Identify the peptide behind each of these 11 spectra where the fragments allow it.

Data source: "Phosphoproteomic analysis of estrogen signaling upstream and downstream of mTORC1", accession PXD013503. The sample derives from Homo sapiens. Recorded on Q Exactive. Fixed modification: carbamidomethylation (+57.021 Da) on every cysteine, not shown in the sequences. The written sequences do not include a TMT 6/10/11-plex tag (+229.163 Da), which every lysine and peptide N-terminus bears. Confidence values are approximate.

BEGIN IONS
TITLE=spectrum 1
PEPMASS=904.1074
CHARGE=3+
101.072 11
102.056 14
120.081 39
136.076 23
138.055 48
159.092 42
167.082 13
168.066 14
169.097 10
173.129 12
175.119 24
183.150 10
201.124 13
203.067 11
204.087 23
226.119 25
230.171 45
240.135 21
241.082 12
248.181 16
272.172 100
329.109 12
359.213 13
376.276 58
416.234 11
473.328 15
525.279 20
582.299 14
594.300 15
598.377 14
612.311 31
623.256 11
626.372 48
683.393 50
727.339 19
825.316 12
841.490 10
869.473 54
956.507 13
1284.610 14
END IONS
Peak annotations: no ion series assigned
Peptide candidates: no confident match
Measured neutral mass: 2709.300 Da

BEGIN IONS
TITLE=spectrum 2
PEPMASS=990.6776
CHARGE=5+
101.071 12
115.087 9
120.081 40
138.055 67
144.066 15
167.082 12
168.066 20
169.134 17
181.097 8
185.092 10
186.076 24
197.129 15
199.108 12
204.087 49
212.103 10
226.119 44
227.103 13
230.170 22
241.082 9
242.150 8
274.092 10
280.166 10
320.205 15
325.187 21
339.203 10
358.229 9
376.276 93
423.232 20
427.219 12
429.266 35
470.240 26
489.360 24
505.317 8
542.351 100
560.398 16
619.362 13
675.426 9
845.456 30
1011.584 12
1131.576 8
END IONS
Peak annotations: no ion series assigned
Peptide candidates: no confident match
Measured neutral mass: 4948.352 Da

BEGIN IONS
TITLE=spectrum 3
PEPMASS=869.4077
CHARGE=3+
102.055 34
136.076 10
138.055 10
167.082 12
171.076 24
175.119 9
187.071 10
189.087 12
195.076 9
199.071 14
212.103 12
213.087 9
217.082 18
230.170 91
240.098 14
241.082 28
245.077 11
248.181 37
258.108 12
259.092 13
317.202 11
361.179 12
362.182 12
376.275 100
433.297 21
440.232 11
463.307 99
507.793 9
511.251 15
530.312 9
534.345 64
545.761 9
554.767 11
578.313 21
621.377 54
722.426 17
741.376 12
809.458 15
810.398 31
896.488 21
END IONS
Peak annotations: no ion series assigned
Peptide candidates: no reliable match
Measured neutral mass: 2605.201 Da

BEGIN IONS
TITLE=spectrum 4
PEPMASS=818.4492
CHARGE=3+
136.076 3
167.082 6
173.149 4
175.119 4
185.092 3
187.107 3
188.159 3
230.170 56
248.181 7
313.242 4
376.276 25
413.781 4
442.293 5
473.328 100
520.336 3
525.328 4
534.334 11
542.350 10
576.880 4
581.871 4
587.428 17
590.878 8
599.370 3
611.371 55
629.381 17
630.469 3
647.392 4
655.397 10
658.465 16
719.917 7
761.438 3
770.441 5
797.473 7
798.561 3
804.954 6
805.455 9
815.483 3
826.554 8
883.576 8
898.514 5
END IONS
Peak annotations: no ion series assigned
Peptide candidates: unidentified
Measured neutral mass: 2452.326 Da

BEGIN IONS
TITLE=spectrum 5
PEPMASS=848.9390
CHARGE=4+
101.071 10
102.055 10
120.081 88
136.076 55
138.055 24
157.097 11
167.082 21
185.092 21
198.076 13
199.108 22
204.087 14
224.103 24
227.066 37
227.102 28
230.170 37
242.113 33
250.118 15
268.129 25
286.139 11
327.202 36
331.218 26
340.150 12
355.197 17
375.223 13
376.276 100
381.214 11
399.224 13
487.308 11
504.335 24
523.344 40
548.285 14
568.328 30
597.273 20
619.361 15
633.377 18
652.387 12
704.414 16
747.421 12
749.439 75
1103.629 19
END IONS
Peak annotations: no ion series assigned
Peptide candidates: unknown
Measured neutral mass: 3391.727 Da

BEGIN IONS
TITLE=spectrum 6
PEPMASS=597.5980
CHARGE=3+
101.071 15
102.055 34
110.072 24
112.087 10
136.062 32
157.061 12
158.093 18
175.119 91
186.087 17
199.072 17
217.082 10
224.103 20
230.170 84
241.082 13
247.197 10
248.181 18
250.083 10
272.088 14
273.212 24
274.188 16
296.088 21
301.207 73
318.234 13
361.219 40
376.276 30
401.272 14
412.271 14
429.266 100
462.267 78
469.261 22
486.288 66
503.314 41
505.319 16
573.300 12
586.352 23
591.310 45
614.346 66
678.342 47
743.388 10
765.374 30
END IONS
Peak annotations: no ion series assigned
Peptide candidates: unknown
Measured neutral mass: 1789.772 Da

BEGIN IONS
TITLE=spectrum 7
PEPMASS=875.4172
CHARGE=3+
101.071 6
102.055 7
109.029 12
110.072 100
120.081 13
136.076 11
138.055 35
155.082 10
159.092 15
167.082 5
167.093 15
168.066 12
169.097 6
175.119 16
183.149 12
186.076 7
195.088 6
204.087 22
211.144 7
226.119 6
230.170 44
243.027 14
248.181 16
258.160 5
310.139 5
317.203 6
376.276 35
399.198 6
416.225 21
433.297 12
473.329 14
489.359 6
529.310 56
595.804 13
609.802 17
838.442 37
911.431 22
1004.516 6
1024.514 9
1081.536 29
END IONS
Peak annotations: no ion series assigned
Peptide candidates: no peptide assigned
Measured neutral mass: 2623.230 Da

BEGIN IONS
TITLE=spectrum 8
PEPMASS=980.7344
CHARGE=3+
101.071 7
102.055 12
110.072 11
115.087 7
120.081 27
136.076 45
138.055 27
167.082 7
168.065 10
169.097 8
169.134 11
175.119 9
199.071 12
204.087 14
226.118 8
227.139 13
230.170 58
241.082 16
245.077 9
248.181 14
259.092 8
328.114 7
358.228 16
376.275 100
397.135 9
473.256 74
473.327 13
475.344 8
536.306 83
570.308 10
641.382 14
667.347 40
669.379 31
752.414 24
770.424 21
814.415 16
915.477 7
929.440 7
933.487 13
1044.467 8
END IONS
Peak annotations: 376.275 y1, 536.306 y2, 473.256 b2, 230.170 tag ion, 136.076 Imm-Y, 667.347 y3, 669.379 b4, 120.081 Imm-F, 752.414 b5-H2O, 770.424 b5, 241.082 EE-H2O internal, 358.228 b1, 814.415 y4, 641.382 a4, 933.487 b6, 102.055 Imm-E, 570.308 b3, 245.077 DE internal, 259.092 EE internal, 1044.467 y6, 101.071 Imm-Q, 915.477 b6-H2O, 929.440 y5
Peptide candidates:
1. QDPVTYIS[+79.9663]ET[+79.9663]DEEDDFMCK, probability 0.95
Calculated monoisotopic mass: 2939.1937 Da | Cleavages seen: 12 of 18 | Protein's organism: Homo sapiens | Measured neutral mass: 2939.181 Da

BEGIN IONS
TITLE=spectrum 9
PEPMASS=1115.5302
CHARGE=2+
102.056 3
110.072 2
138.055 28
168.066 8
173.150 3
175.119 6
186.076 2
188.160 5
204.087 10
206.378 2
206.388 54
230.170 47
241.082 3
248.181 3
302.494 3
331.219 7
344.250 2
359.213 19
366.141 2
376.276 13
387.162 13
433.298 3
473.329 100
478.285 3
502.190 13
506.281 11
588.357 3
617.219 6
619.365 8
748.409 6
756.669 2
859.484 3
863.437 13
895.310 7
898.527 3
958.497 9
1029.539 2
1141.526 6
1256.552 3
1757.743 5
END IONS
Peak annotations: 473.329 y2, 230.170 tag ion, 359.213 b1, 387.162 DDR internal, 863.437 b5, 502.190 DDDR internal, 376.276 y1, 506.281 b2, 619.365 b3, 331.219 a1, 748.409 b4, 1141.526 b7, 1757.743 b12, 102.056 Imm-E, 478.285 a2, 1256.552 b8, 588.357 y3, 859.484 y5
Peptide candidates:
1. EFLEDYDDDRDDPK, probability 0.99
Calculated monoisotopic mass: 2229.0479 Da | Cleavages seen: 11 of 13 | Protein's organism: Homo sapiens | Measured neutral mass: 2229.046 Da

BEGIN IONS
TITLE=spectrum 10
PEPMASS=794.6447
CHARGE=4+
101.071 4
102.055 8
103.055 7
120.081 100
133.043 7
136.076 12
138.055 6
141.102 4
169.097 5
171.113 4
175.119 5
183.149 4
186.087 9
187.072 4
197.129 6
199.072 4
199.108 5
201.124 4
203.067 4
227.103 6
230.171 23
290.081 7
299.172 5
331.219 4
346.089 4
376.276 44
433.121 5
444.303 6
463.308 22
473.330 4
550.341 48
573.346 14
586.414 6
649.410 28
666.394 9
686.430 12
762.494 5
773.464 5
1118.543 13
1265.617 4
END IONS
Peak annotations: 120.081 Imm-F, 550.341 y3, 376.276 y1, 649.410 y4, 230.171 tag ion, 463.308 y2, 573.346 b3, 1118.543 b8, 686.430 b4, 186.087 GQ internal, 102.055 Imm-E, 133.043 Imm-C(cam), 290.081 EC internal, 444.303 b2, 433.121 SDDD internal, 773.464 b5, 762.494 y5, 299.172 LGQ internal, 203.067 SD internal, 187.072 GE internal, 346.089 DDD internal, 1265.617 b9, 101.071 Imm-Q, 201.124 LS internal, 171.113 LG internal, 331.219 b1
Peptide candidates:
1. TIELSDDDFLGECECTLGQIVSSK with an M+1 precursor, probability 0.99
Calculated monoisotopic mass: 3173.5514 Da | Cleavages seen: 12 of 23 | Protein's organism: Homo sapiens | Measured neutral mass: 3174.550 Da (M+1 peak)

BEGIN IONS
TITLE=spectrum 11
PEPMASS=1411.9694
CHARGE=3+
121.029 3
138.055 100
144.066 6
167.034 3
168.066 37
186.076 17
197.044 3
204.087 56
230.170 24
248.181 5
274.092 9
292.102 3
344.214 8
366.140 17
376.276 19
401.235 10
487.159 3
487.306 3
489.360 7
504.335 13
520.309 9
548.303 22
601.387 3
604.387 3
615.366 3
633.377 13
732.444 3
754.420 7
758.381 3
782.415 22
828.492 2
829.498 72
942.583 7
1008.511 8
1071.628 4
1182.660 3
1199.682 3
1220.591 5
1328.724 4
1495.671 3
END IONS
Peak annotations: no ion series assigned
Peptide candidates: no peptide assigned
Measured neutral mass: 4232.886 Da